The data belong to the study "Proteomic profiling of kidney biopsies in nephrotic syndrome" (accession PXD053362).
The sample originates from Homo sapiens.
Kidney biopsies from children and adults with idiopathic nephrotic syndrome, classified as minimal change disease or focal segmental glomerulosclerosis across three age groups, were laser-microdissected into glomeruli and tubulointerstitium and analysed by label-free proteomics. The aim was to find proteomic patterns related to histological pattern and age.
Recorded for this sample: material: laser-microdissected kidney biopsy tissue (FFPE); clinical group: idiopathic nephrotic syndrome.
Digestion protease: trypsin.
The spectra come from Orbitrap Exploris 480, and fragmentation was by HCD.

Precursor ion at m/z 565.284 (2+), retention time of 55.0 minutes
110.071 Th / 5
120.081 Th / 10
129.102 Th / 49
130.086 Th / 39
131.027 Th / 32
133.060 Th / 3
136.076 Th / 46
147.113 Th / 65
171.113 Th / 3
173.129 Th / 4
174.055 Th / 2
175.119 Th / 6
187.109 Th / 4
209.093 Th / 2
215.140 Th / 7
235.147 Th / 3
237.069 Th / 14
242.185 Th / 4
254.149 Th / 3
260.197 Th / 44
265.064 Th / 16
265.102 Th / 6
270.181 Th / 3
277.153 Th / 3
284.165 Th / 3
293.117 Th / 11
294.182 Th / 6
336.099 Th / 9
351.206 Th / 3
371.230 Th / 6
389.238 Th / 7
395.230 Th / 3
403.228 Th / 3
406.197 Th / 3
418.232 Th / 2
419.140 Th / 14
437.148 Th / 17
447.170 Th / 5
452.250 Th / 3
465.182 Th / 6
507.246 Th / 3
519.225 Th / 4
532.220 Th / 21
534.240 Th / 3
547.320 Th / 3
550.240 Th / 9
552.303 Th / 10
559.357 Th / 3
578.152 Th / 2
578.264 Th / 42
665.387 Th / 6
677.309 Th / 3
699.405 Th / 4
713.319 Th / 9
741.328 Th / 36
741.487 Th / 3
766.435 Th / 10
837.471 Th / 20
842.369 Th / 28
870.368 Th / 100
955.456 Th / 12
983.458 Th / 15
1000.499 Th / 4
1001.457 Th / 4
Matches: no confident match
Measured neutral mass: 1128.553 Da